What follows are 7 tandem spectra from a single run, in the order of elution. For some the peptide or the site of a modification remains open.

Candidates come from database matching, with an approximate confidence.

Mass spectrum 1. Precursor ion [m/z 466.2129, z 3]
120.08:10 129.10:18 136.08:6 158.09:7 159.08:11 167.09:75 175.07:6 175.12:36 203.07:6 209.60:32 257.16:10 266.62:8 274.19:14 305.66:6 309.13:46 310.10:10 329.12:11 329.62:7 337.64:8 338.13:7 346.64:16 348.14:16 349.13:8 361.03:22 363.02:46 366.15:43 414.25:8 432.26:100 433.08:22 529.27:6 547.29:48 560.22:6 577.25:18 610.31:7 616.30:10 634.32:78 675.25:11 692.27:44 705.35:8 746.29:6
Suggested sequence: (+57.02)-HNGPNDASDGTVR
Reliability: possible, 45%
Alternatives: H(+57.02)NGPNDASDGTVR (unlikely, 30%)
Observed mass: 1395.617 Da
Labelled peaks, assuming the first:
120.08 10 ?
129.10 18 ?
136.08 6 ?
158.09 7 y(1)-NH3
159.08 11 int(AS)
167.09 75 a(1)
175.07 6 int(SD-CO)
175.12 36 y(1)
203.07 6 int(SD)
209.60 32 ?
257.16 10 y(2)-NH3
266.62 8 ?
274.19 14 y(2)
305.66 6 ?
309.13 46 b(2)
310.10 10 ?
329.12 11 ?
329.62 7 ?
337.64 8 b(6)-H2O^2
338.13 7 ?
346.64 16 b(6)^2
348.14 16 b(3)-H2O
349.13 8 b(3)-NH3
361.03 22 ?
363.02 46 ?
366.15 43 b(3)
414.25 8 y(4)-H2O
432.26 100 y(4)
433.08 22 ?
529.27 6 y(5)-H2O
547.29 48 y(5)
560.22 6 b(5)-NH3
577.25 18 b(5)
610.31 7 ?
616.30 10 y(6)-H2O
634.32 78 y(6)
675.25 11 b(6)-NH3
692.27 44 b(6)
705.35 8 y(7)
746.29 6 b(7)-NH3

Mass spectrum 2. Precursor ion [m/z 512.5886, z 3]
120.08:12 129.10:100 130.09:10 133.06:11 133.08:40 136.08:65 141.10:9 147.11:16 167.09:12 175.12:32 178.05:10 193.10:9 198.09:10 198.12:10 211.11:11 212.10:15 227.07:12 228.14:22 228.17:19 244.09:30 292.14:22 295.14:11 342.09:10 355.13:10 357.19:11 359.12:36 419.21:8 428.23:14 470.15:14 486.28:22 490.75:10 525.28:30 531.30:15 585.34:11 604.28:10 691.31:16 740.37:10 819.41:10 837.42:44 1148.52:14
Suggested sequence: VQDQDLPNTPH(+57.02)SK
Reliability: likely, 75%
Alternatives: none
Observed mass: 1534.744 Da
Labelled peaks:
120.08 12 ?
129.10 100 y(1)-H2O
130.09 10 y(1)-NH3
133.06 11 ?
133.08 40 ?
136.08 65 ?
141.10 9 ?
147.11 16 y(1)
167.09 12 ?
175.12 32 ?
178.05 10 ?
193.10 9 ?
198.09 10 ?
198.12 10 ?
211.11 11 b(2)-NH3
212.10 15 ?
227.07 12 ?
228.14 22 b(2)
228.17 19 ?
244.09 30 ?
292.14 22 ?
295.14 11 ?
342.09 10 ?
355.13 10 ?
357.19 11 ?
359.12 36 int(DQD)
419.21 8 y(7)^2
428.23 14 y(3)
470.15 14 ?
486.28 22 ?
490.75 10 ?
525.28 30 y(4)
531.30 15 ?
585.34 11 ?
604.28 10 int(PNTPH(+57.02))
691.31 16 ?
740.37 10 y(6)
819.41 10 y(7)-H2O
837.42 44 y(7)
1148.52 14 ?

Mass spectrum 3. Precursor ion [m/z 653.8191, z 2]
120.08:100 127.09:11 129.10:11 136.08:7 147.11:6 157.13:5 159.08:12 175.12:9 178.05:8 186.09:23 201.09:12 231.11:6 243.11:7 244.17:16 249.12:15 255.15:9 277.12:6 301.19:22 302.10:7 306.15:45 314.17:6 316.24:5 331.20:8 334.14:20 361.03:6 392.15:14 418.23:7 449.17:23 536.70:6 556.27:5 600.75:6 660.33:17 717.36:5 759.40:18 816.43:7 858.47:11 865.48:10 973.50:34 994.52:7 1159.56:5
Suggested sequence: FE(+57.02)DVVNQSSPK
Reliability: likely, 65%
Alternatives: (+57.02)-FEDVVNQSSPK (unlikely, 10%)
Observed mass: 1305.624 Da
Labelled peaks, assuming the first:
120.08 100 imm F
127.09 11 ?
129.10 11 y(1)-H2O
136.08 7 ?
147.11 6 y(1)
157.13 5 ?
159.08 12 ?
175.12 9 ?
178.05 8 ?
186.09 23 ?
201.09 12 ?
231.11 6 ?
243.11 7 int(NQ)
244.17 16 y(2)
249.12 15 ?
255.15 9 ?
277.12 6 ?
301.19 22 ?
302.10 7 int(E(+57.02)D)
306.15 45 a(2)
314.17 6 y(3)-NH3
316.24 5 ?
331.20 8 y(3)
334.14 20 b(2)
361.03 6 ?
392.15 14 ?
418.23 7 y(4)
449.17 23 b(3)
536.70 6 ?
556.27 5 ?
600.75 6 ?
660.33 17 y(6)
717.36 5 ?
759.40 18 y(7)
816.43 7 ?
858.47 11 y(8)
865.48 10 ?
973.50 34 y(9)
994.52 7 ?
1159.56 5 y(10)

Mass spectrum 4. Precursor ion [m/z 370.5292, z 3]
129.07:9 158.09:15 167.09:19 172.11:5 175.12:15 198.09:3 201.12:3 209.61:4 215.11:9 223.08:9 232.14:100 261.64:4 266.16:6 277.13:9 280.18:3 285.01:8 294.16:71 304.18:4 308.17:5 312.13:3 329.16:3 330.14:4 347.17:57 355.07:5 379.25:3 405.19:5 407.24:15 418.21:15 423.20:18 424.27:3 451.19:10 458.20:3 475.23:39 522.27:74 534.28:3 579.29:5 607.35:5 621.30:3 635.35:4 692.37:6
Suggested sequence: VH(+57.02)IDIGADGR
Reliability: possible, 45%
Alternatives: (+57.02)-VHIDIGADGR (unlikely, 25%)
Observed mass: 1108.566 Da
Labelled peaks, assuming the first:
129.07 9 int(GA)
158.09 15 y(1)-NH3
167.09 19 ?
172.11 5 ?
175.12 15 y(1)
198.09 3 ?
201.12 3 ?
209.61 4 y(4)^2
215.11 9 y(2)-NH3
223.08 9 ?
232.14 100 y(2)
261.64 4 b(4)^2
266.16 6 a(2)
277.13 9 ?
280.18 3 int(H(+57.02)I-CO)
285.01 8 ?
294.16 71 b(2)
304.18 4 ?
308.17 5 int(H(+57.02)I)
312.13 3 ?
329.16 3 y(3)-H2O
330.14 4 y(3)-NH3
347.17 57 y(3)
355.07 5 ?
379.25 3 a(3)
405.19 5 ?
407.24 15 b(3)
418.21 15 y(4)
423.20 18 int(H(+57.02)ID)
424.27 3 ?
451.19 10 ?
458.20 3 y(5)-NH3
475.23 39 y(5)
522.27 74 b(4)
534.28 3 ?
579.29 5 ?
607.35 5 a(5)
621.30 3 ?
635.35 4 b(5)
692.37 6 b(6)

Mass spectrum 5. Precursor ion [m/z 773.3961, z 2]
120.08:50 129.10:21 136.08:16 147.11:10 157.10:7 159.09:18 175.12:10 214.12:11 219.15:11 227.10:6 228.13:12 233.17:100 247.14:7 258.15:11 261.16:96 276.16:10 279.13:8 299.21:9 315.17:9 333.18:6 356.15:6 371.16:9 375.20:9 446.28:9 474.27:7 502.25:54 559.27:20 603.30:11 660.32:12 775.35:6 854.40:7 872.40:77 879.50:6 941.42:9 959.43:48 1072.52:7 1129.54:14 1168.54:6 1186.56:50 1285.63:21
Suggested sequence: IFVGGLSPD(+57.02)TPEEK
Reliability: unlikely, 35%
Alternatives: IFVGGLSPDTPEE(+57.02)K (unlikely, 25%); IFVGGLSPDTPE(+57.02)EK (unlikely, 15%)
Observed mass: 1544.778 Da
Labelled peaks, assuming the first:
120.08 50 imm F
129.10 21 y(1)-H2O
136.08 16 ?
147.11 10 y(1)
157.10 7 int(VG)
159.09 18 ?
175.12 10 ?
214.12 11 int(VGG)
219.15 11 int(FV-CO)
227.10 6 int(PE)
228.13 12 int(GGL)
233.17 100 a(2)
247.14 7 int(FV)
258.15 11 y(2)-H2O
261.16 96 b(2)
276.16 10 y(2)
279.13 8 ?
299.21 9 ?
315.17 9 int(GGLS)
333.18 6 ?
356.15 6 int(PEE)
371.16 9 int(PD(+57.02)T)
375.20 9 ?
446.28 9 a(5)
474.27 7 b(5)
502.25 54 y(4)
559.27 20 ?
603.30 11 y(5)
660.32 12 ?
775.35 6 y(6)
854.40 7 y(7)-H2O
872.40 77 y(7)
879.50 6 ?
941.42 9 y(8)-H2O
959.43 48 y(8)
1072.52 7 y(9)
1129.54 14 y(10)
1168.54 6 y(11)-H2O
1186.56 50 y(11)
1285.63 21 y(12)

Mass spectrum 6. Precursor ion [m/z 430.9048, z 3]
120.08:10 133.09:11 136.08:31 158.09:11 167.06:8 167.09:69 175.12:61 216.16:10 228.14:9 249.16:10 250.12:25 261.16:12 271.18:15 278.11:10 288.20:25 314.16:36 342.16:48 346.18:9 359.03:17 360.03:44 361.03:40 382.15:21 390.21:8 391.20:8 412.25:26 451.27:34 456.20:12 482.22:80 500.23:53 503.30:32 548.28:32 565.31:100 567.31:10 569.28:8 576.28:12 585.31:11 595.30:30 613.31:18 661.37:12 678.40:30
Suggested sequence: H(+57.02)FGTILNYLR
Reliability: possible, 45%
Alternatives: (+57.02)-HFGTILNYLR (unlikely, 25%)
Observed mass: 1289.693 Da
Labelled peaks, assuming the first:
120.08 10 imm F
133.09 11 ?
136.08 31 imm Y
158.09 11 y(1)-NH3
167.06 8 ?
167.09 69 a(1)
175.12 61 y(1)
216.16 10 ?
228.14 9 int(LN)
249.16 10 ?
250.12 25 int(NY-CO)
261.16 12 ?
271.18 15 y(2)-NH3
278.11 10 int(NY)
288.20 25 y(2)
314.16 36 a(2)
342.16 48 b(2)
346.18 9 ?
359.03 17 ?
360.03 44 ?
361.03 40 ?
382.15 21 ?
390.21 8 ?
391.20 8 int(LNY)
412.25 26 ?
451.27 34 y(3)
456.20 12 ?
482.22 80 b(4)-H2O
500.23 53 b(4)
503.30 32 ?
548.28 32 y(4)-NH3
565.31 100 y(4)
567.31 10 ?
569.28 8 ?
576.28 12 ?
585.31 11 a(5)
595.30 30 b(5)-H2O
613.31 18 b(5)
661.37 12 y(5)-NH3
678.40 30 y(5)

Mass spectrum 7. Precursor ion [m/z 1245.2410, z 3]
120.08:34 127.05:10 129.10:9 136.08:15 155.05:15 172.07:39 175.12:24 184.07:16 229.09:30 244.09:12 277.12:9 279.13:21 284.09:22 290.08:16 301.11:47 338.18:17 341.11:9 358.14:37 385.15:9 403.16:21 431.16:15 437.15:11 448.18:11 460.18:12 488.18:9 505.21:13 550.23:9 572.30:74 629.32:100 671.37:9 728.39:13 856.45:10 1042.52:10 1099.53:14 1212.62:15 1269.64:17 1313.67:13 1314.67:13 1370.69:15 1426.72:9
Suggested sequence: GNEFFC(+57.02)EVDEDYIQDKFNLTGLNEQVPH(+57.02)YR
Reliability: unlikely, 35%
Alternatives: none
Observed mass: 3732.701 Da
Labelled peaks:
120.08 34 imm F
127.05 10 ?
129.10 9 ?
136.08 15 imm Y
155.05 15 b(2)-NH3
172.07 39 b(2)
175.12 24 y(1)
184.07 16 ?
229.09 30 ?
244.09 12 int(NE)
277.12 9 int(EF)
279.13 21 ?
284.09 22 b(3)-NH3
290.08 16 int(C(+57.02)E)
301.11 47 b(3)
338.18 17 y(2)
341.11 9 ?
358.14 37 ?
385.15 9 ?
403.16 21 ?
431.16 15 b(4)-NH3
437.15 11 int(FC(+57.02)E)
448.18 11 b(4)
460.18 12 ?
488.18 9 ?
505.21 13 ?
550.23 9 ?
572.30 74 ?
629.32 100 y(4)
671.37 9 ?
728.39 13 y(5)
856.45 10 y(6)
1042.52 10 ?
1099.53 14 y(8)
1212.62 15 y(9)
1269.64 17 y(10)
1313.67 13 ?
1314.67 13 ?
1370.69 15 y(11)
1426.72 9 ?

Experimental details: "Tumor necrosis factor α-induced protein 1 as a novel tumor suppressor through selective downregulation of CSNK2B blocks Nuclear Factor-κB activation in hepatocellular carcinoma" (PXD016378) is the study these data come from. Sample: Homo sapiens. Sample conditions: strain: MHCC97H; material: cells; genotype: overexpression of Myc-tagged TNFAIP1; treatment: anti-Myc co-immunoprecipitation; extract: anti-Myc pull-down, in-gel tryptic digest. The protease here was trypsin. The spectra come from Q Exactive HF-X, and fragmentation was by HCD.